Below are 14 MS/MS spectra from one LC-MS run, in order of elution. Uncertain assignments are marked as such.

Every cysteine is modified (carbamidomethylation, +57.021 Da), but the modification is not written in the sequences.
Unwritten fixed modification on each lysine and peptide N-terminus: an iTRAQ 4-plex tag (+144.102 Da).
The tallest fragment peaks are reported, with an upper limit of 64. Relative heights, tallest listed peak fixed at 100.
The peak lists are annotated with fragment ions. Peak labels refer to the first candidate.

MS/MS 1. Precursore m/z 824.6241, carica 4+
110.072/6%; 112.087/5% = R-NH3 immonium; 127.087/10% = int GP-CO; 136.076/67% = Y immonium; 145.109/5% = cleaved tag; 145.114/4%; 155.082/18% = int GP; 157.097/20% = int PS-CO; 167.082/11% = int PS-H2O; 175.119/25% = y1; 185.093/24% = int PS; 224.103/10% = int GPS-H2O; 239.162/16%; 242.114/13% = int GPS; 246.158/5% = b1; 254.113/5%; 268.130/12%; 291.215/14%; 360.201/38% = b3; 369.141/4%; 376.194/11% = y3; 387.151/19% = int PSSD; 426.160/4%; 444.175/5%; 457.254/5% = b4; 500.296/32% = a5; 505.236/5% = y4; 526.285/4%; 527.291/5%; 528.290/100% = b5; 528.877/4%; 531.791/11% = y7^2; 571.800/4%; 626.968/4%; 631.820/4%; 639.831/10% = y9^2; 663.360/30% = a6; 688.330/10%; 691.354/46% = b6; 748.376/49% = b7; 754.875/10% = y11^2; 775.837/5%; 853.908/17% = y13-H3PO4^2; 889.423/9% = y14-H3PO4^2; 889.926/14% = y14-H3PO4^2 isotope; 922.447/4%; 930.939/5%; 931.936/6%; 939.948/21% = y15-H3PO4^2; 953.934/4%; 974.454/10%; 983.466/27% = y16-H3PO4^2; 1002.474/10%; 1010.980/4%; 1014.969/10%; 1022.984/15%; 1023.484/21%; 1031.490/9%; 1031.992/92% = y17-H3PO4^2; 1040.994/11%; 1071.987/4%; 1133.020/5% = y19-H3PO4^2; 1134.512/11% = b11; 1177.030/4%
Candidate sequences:
1. TGGPAYGPSSDPSTAS[Phospho]ETESEKREESNR as its M+1 isotope: 0.90
Matched intensity: 77%
Measured neutral mass: 3294.467 Da (M+1 peak)
Order not shown by the fragments: P8-D11, P12-E17, T18-E19, S20-E21, K22-E24, S26-N27

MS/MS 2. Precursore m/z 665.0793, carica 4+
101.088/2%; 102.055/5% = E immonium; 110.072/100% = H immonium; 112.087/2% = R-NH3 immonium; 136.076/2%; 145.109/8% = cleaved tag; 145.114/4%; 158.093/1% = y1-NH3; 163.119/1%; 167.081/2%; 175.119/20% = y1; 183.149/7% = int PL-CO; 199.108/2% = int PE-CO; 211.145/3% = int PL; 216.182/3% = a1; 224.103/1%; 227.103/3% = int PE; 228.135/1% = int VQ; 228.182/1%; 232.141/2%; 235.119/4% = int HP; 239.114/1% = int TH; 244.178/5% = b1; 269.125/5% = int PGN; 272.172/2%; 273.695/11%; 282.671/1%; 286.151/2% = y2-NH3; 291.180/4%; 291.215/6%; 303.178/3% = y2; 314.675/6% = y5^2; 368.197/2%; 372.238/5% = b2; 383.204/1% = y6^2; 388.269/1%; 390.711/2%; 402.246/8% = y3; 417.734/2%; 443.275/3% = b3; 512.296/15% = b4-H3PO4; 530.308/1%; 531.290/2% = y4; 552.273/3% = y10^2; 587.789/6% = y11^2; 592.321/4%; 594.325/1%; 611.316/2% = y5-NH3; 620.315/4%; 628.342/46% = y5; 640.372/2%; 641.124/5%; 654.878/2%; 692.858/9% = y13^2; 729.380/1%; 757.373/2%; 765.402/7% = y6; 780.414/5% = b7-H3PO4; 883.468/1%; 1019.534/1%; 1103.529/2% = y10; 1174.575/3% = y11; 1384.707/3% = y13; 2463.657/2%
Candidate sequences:
1. VQAS[Phospho]PGNVGTHPLASGGHHPEVQR as its M+1 isotope: 0.98
Matched intensity: 81%
Measured neutral mass: 2656.288 Da (M+1 peak)
Order not shown by the fragments: S4-H11, P12-L13, S15-H18

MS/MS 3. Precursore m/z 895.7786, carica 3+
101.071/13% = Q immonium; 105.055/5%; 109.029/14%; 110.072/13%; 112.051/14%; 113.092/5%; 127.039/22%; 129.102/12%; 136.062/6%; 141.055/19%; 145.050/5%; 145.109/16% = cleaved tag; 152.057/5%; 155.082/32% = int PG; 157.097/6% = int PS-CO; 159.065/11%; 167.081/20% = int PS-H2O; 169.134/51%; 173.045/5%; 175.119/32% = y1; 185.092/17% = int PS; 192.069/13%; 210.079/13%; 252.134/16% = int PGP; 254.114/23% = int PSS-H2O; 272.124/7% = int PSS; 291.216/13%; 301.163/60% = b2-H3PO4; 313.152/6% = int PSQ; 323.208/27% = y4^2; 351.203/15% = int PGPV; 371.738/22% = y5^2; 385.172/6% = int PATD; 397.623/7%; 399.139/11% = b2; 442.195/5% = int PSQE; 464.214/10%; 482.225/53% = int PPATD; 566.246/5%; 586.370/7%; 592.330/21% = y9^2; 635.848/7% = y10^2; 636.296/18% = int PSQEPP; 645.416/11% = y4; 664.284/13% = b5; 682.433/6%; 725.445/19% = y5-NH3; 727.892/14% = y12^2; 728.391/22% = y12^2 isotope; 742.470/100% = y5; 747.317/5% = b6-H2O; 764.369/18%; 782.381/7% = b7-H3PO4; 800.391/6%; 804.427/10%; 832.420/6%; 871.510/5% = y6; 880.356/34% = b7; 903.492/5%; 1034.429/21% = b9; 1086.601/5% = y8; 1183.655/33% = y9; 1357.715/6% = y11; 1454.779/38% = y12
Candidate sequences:
1. SS[Phospho]PPATDPGPVPSSPSQEPPTKR as its M+1 isotope: 0.85
2. S[Phospho]SPPATDPGPVPSSPSQEPPTKR as its M+1 isotope: 0.10
Positional isomers that this scan does not fully resolve.
Matched intensity: 71%
Measured neutral mass: 2684.314 Da (M+1 peak)
Order not shown by the fragments: S1-S2, P3-A5, T6-D7, P8-G9, P10-V11, S16-Q17, P20-K22

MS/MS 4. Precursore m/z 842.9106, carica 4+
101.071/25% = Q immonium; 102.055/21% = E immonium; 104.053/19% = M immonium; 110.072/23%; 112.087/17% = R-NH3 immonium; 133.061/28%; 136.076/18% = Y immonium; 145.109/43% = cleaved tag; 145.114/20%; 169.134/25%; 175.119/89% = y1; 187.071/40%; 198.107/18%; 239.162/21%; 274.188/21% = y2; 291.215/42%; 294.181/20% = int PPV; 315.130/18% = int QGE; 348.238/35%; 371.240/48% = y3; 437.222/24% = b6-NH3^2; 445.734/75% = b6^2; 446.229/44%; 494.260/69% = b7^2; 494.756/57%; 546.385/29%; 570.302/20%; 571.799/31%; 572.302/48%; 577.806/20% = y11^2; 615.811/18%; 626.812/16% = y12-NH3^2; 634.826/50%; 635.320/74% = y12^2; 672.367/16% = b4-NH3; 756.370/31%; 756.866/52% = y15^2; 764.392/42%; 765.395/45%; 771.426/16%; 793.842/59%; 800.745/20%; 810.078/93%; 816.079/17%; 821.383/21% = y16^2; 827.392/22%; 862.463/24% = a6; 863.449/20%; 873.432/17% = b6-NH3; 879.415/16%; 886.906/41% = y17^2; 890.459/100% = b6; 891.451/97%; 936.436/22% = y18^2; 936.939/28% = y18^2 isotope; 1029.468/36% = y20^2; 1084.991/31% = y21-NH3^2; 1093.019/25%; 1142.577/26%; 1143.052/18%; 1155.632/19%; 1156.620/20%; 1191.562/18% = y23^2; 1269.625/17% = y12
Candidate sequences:
1. RPQYSNPPVQGEVMEGADN[Deamidated]QGAGEQGRPVR: 0.75
2. RPQYSNPPVQGEVMEGADNQGAGEQ[Deamidated]GRPVR: 0.05
3. RPQYSNPPVQGEVMEGADNQ[Deamidated]GAGEQGRPVR: 0.05
Positional isomers that this scan does not fully resolve.
Measured neutral mass: 3367.613 Da

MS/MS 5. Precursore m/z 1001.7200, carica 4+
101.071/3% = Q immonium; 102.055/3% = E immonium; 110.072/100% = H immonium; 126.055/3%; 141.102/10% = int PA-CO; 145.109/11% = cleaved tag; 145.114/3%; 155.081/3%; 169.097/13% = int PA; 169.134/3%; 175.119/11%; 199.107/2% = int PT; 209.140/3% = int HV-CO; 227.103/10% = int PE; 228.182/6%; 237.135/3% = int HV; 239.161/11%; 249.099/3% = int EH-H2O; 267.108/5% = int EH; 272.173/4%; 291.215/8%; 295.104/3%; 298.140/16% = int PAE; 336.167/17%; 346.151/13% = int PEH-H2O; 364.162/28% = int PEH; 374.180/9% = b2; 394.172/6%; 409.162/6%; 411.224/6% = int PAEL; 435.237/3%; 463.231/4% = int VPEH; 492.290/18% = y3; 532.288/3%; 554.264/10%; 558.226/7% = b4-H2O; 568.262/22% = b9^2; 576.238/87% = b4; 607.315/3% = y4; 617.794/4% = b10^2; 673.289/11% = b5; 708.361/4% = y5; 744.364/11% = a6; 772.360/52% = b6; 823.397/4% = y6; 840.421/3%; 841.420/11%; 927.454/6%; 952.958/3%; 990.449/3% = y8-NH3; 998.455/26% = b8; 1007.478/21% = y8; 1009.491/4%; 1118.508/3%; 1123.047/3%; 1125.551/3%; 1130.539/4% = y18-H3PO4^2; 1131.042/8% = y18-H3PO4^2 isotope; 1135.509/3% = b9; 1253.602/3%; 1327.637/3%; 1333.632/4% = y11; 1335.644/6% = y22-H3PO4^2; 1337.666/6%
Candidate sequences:
1. NDSDPVPEHVPAELPEEKTES[Phospho]PTQPSDTDKNS as its M+2 isotope: 0.75
2. NDSDPVPEHVPAELPEEKT[Phospho]ESPTQPSDTDKNS as its M+2 isotope: 0.10
Positional isomers that this scan does not fully resolve.
Measured neutral mass: 4002.851 Da (M+2 peak)

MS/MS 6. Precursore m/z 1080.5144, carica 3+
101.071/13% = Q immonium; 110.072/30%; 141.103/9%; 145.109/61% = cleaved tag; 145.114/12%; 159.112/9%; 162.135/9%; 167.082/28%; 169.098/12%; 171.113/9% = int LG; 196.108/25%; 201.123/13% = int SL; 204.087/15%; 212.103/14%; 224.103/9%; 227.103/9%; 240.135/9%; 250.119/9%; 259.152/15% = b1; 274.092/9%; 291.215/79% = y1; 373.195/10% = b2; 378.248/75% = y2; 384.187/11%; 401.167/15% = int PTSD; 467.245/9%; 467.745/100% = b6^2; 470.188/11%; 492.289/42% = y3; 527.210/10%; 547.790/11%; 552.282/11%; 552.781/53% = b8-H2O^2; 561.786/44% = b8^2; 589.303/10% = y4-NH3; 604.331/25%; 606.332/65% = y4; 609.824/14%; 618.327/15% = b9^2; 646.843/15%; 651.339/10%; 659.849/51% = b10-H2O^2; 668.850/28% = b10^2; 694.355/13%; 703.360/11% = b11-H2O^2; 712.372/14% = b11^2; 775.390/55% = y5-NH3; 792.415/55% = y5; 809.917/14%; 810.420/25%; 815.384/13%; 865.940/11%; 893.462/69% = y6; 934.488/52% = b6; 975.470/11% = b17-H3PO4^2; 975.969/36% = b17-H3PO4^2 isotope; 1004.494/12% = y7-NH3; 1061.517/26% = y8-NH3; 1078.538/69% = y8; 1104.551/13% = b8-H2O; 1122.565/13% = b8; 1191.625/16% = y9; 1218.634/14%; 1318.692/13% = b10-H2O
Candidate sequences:
1. NNSSKDTSLTSGS[Phospho]PTSDLGQTWNNSK as its M+1 isotope: 0.80
2. NNSSKDTSLTS[Phospho]GSPTSDLGQTWNNSK as its M+1 isotope: 0.10
Positional isomers that this scan does not fully resolve.
Measured neutral mass: 3238.521 Da (M+1 peak)

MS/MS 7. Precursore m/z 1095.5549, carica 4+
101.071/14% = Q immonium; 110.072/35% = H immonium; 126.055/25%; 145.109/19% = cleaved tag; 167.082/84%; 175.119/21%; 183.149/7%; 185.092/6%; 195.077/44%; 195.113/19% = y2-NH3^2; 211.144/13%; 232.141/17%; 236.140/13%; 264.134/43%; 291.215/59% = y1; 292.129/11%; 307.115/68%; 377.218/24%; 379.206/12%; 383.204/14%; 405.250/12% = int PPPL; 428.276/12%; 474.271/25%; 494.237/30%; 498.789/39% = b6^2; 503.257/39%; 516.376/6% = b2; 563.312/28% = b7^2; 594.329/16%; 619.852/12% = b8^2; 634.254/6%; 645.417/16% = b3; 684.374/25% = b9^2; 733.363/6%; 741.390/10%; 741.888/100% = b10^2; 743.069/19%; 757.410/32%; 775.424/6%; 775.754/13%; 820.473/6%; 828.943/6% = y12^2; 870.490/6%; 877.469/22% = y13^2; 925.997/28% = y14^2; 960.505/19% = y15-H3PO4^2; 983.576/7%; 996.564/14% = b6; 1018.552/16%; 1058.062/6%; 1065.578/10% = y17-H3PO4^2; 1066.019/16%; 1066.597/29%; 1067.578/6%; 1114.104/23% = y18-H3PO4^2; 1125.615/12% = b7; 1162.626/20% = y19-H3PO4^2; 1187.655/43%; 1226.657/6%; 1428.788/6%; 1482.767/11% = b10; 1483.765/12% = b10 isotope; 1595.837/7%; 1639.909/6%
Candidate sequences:
1. VKEVHDELEDLPS[Phospho]PPPPLS[Phospho]PPPTTSPHKQTEDK as its M+1 isotope: 0.98
Matched intensity: 42%
Measured neutral mass: 4378.190 Da (M+1 peak)
Order not shown by the fragments: V1-K2, V4-D6, L11-S19, P22-D32

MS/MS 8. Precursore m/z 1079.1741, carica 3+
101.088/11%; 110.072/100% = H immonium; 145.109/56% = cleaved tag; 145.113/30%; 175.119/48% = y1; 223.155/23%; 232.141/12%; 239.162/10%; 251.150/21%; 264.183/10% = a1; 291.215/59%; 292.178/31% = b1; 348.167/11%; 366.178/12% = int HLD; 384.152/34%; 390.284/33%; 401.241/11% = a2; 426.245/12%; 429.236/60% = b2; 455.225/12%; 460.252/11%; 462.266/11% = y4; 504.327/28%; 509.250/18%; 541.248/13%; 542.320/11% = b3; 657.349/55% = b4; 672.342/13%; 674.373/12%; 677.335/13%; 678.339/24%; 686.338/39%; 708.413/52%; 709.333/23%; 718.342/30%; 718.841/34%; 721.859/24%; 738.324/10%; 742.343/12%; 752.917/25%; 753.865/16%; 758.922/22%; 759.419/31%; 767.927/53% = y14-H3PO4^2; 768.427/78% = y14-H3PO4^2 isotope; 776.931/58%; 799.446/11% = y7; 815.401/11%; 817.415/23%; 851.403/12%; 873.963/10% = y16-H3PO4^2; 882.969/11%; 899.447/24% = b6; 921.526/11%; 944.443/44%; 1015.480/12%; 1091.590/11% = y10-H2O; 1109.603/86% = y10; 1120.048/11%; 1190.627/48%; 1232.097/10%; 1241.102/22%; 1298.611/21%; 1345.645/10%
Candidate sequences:
1. FHLDQNMGSSEPDLRSS[Phospho]PVNSHLSLSR as its M+1 isotope: 0.45
2. FHLDQNMGS[Phospho]SEPDLRSSPVNSHLSLSR as its M+1 isotope: 0.20
3. FHLDQNMGSS[Phospho]EPDLRSSPVNSHLSLSR as its M+1 isotope: 0.20
Positional isomers that this scan does not fully resolve.
Measured neutral mass: 3234.500 Da (M+1 peak)

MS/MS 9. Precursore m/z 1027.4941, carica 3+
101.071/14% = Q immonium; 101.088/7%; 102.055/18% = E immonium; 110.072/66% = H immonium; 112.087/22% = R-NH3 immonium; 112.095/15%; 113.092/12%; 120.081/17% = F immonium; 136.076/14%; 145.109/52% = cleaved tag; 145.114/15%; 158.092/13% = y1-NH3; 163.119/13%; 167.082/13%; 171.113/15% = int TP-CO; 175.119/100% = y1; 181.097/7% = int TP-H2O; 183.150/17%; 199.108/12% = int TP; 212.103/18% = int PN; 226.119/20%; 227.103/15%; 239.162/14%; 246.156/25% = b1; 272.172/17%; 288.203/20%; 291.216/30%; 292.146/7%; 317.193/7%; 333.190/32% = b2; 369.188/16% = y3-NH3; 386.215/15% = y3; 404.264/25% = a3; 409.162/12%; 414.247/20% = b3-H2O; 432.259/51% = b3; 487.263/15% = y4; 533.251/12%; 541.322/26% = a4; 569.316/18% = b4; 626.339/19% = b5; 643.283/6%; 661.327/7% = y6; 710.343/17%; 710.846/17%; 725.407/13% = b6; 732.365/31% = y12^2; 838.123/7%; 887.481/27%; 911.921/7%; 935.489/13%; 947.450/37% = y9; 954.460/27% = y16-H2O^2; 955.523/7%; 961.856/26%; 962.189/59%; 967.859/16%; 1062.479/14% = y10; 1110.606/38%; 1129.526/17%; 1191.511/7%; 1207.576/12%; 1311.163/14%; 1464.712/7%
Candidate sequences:
1. TSVHGVS[Phospho]FDISFDKEDSAQSSTPNR as its M+1 isotope: 0.45
2. TSVHGVSFDIS[Phospho]FDKEDSAQSSTPNR as its M+1 isotope: 0.40
Positional isomers that this scan does not fully resolve.
Measured neutral mass: 3079.460 Da (M+1 peak)

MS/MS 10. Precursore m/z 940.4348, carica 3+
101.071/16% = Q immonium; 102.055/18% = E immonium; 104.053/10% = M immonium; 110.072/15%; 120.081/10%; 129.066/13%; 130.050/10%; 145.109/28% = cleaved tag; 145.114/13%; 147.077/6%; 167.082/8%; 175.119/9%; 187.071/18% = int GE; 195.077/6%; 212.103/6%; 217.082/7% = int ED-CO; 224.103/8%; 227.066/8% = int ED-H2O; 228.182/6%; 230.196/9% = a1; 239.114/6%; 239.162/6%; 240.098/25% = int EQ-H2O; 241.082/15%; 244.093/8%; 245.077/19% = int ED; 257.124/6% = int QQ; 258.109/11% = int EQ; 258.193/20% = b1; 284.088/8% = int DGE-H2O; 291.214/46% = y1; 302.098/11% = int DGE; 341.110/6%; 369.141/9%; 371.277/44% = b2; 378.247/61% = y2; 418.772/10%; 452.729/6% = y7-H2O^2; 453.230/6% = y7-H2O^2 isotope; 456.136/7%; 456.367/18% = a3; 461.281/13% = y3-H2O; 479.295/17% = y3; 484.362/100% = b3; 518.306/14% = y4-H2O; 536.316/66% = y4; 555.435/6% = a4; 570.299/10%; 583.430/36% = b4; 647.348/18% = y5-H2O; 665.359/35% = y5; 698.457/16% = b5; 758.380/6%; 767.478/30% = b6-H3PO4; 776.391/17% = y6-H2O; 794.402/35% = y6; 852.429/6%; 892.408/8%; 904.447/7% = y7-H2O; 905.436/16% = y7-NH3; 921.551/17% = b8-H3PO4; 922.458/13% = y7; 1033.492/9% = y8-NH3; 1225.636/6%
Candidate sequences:
1. ILLVDS[Phospho]PGM[Oxidation]GDGEDEQQEEGTSK as its M+1 isotope: 0.98
Matched intensity: 80%
Measured neutral mass: 2818.283 Da (M+1 peak)
Order not shown by the fragments: S6-Q16

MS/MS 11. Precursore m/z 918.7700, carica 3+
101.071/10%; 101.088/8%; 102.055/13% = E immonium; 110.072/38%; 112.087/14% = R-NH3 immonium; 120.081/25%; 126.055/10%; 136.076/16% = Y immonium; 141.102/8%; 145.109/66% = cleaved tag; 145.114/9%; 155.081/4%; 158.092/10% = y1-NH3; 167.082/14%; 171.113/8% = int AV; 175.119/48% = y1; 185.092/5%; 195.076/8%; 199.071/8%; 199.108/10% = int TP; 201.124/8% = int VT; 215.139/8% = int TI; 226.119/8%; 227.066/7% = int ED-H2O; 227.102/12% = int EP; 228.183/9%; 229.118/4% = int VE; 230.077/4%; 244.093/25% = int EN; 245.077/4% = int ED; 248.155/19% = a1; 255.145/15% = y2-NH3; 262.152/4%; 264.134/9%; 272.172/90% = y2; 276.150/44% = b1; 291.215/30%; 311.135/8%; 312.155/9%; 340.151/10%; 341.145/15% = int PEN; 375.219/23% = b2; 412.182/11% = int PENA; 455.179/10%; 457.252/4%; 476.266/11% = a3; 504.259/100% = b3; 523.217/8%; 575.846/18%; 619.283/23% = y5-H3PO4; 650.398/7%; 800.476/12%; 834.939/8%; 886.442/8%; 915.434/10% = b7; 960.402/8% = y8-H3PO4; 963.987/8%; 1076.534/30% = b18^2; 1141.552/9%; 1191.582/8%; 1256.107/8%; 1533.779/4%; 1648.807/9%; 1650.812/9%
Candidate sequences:
1. MVEPENAVTITPLRPEDDYS[Phospho]PR as its M+1 isotope: 0.85
Matched intensity: 64%
Measured neutral mass: 2753.288 Da (M+1 peak)
Order not shown by the fragments: P4-A7, V8-D18, Y19-S20

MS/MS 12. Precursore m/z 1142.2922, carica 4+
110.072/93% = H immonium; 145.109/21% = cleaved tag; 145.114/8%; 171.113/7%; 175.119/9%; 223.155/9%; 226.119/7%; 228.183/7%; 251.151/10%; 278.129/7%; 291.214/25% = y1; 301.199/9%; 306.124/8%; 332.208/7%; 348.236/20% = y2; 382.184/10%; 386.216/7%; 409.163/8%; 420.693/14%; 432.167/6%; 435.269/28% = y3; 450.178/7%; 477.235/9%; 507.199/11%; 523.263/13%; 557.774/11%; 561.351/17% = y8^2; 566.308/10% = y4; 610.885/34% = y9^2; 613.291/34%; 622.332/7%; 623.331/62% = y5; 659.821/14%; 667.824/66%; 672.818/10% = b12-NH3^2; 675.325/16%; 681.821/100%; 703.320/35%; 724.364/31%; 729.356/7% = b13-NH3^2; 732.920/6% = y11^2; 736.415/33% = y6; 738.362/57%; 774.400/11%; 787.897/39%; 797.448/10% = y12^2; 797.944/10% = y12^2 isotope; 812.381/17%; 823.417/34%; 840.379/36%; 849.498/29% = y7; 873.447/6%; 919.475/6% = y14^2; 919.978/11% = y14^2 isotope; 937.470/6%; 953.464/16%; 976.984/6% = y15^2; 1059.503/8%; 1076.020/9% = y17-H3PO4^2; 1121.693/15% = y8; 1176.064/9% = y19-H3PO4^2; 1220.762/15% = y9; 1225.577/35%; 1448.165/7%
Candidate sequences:
1. CGSGPVHISGQHLVAVEEDAES[Phospho]EDEDEEDVKLLGMSGK as its M+1 isotope: 0.55
2. CGS[Phospho]GPVHISGQ[Deamidated]HLVAVEEDAESEDEDEEDVKLLGMSGK: 0.20
3. CGSGPVHIS[Phospho]GQHLVAVEEDAESEDEDEEDVKLLGMSGK as its M+1 isotope: 0.10
4. CGS[Phospho]GPVHISGQHLVAVEEDAESEDEDEEDVKLLGMSGK as its M+1 isotope: 0.05
Measured neutral mass: 4565.140 Da (M+1 peak)

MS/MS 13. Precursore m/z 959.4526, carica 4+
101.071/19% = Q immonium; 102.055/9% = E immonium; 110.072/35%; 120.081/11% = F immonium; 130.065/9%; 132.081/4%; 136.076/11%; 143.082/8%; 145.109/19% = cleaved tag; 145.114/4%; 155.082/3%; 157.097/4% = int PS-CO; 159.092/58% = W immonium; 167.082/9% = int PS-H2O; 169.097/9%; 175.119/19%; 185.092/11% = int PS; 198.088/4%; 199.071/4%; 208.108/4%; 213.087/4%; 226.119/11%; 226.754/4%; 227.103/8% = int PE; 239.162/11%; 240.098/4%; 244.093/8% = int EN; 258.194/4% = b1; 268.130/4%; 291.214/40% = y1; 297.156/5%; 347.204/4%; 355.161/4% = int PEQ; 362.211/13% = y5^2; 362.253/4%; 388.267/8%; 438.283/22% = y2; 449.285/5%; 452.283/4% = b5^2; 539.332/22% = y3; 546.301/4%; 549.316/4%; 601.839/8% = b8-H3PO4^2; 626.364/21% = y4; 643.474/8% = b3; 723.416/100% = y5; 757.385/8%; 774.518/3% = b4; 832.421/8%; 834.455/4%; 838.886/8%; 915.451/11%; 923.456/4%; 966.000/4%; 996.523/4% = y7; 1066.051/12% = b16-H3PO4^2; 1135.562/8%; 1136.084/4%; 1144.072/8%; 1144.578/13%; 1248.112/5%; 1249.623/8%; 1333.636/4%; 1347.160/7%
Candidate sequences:
1. IIKMES[Phospho]TEENEDRLATSS[Phospho]PEQSWPSTFK as its M+2 isotope: 0.50
2. IIKMEST[Phospho]EENEDRLATSS[Phospho]PEQSWPSTFK as its M+2 isotope: 0.20
3. IIKMES[Phospho]TEENEDRLATS[Phospho]SPEQSWPSTFK as its M+2 isotope: 0.10
Positional isomers that this scan does not fully resolve.
Measured neutral mass: 3833.781 Da (M+2 peak)

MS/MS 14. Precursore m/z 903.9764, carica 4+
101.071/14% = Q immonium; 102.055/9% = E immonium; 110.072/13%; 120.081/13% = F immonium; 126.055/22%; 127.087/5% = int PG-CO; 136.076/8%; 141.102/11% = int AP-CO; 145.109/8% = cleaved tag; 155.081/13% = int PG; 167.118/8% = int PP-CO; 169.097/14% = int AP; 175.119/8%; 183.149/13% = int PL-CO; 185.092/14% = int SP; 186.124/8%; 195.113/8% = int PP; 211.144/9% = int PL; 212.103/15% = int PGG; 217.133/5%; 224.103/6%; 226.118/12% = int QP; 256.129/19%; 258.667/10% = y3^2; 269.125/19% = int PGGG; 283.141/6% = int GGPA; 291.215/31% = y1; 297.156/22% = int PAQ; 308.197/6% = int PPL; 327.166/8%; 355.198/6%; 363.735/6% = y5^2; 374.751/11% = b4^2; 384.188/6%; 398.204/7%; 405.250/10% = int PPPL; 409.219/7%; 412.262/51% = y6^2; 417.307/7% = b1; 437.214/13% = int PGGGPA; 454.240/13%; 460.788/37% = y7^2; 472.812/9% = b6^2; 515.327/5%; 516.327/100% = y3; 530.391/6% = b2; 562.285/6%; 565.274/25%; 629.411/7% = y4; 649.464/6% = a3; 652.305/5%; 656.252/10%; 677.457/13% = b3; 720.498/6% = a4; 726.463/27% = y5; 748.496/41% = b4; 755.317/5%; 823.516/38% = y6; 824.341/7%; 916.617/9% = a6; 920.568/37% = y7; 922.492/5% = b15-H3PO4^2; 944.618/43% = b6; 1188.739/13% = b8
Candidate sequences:
1. KLFAPVPFPS[Phospho]GSTEDVSPGGGPAQPPPLPQK as its M+1 isotope: 0.35
2. KLFAPVPFPSGS[Phospho]TEDVSPGGGPAQPPPLPQK as its M+1 isotope: 0.25
3. KLFAPVPFPSGST[Phospho]EDVSPGGGPAQPPPLPQK as its M+1 isotope: 0.15
4. KLFAPVPFPSGSTEDVS[Phospho]PGGGPAQPPPLPQK as its M+1 isotope: 0.15
Positional isomers that this scan does not fully resolve.
Measured neutral mass: 3611.876 Da (M+1 peak)

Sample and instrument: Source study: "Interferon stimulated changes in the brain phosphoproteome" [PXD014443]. The origin of the sample is Mus musculus. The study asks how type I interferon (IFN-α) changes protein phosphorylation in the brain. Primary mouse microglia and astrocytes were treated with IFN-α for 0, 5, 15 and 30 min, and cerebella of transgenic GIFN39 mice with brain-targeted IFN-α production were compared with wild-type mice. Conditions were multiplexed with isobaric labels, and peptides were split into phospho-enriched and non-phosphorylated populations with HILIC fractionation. Recorded for this sample: material: primary astrocytes; extract: singly phosphorylated peptides; fraction: 2. Protease: trypsin. Data were collected on Q Exactive.